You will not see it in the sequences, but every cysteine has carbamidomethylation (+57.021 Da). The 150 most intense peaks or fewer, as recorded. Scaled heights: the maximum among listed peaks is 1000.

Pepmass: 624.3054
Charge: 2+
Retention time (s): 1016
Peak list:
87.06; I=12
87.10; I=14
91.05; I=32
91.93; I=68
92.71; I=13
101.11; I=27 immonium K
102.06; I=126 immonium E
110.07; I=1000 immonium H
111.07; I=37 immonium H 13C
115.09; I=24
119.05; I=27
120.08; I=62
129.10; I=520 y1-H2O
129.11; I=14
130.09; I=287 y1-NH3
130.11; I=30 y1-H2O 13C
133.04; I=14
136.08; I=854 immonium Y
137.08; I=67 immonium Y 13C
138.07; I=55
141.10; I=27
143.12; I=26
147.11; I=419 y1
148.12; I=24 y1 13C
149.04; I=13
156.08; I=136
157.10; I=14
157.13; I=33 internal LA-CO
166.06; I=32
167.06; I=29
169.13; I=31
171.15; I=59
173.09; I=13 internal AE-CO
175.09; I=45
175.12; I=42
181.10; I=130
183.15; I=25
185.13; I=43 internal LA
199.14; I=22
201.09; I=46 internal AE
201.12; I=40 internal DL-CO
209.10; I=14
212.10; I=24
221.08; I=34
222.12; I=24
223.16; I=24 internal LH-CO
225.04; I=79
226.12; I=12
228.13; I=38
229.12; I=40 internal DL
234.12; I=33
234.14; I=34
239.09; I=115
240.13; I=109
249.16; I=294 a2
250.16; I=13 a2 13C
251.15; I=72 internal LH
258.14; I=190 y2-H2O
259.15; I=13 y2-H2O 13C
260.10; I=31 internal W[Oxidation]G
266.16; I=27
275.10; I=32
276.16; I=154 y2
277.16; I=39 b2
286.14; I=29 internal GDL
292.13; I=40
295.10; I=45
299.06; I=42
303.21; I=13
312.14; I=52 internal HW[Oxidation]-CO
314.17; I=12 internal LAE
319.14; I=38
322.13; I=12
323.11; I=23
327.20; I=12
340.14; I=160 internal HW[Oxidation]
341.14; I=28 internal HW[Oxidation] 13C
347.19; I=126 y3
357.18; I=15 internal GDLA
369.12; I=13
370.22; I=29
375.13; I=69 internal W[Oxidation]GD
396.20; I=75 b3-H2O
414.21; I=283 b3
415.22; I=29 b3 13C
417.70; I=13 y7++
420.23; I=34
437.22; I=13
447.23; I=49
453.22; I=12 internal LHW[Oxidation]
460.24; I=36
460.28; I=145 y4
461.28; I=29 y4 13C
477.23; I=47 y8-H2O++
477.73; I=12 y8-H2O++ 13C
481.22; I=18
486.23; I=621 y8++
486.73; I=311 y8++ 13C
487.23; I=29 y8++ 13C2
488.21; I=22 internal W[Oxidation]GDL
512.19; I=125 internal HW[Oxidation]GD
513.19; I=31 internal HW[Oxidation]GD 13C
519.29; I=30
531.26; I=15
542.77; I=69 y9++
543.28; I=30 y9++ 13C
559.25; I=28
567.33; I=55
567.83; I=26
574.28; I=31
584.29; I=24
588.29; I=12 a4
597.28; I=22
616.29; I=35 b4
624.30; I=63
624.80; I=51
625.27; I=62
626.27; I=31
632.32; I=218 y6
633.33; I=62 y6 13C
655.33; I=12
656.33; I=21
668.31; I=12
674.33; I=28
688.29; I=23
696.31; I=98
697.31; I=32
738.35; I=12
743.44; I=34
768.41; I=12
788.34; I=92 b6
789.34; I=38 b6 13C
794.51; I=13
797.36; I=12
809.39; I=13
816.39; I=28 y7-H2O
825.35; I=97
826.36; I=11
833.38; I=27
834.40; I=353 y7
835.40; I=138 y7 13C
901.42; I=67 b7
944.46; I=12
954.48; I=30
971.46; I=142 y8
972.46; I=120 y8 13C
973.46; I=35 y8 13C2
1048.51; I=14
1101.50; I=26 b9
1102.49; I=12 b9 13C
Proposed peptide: YLHW[Oxidation]GDLAEK, probable, 90%
Mods: oxidation on W4
Formula: C58H82N14O17
Intensity explained: 74%
Cleavages seen: 8 of 9
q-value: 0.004
From protein: Rubrerythrin (Cthe_1771, A3DGB3)
Location: 26-35
Species: Acetivibrio thermocellus
Observed mass: 1246.596 Da
Residues the ladder does not order: G5-D6

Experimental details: Recorded for this sample: organism: SEM1b microbial consortium (Ruminiclostridium thermocellum, Coprothermobacter proteolyticus, Methanothermobacter thermautotrophicus and others); material: cells from culture; medium: spruce cellulose medium; time: 13 h. Digest: trypsin. Spectra were acquired by HCD fragmentation; the instrument was Q Exactive.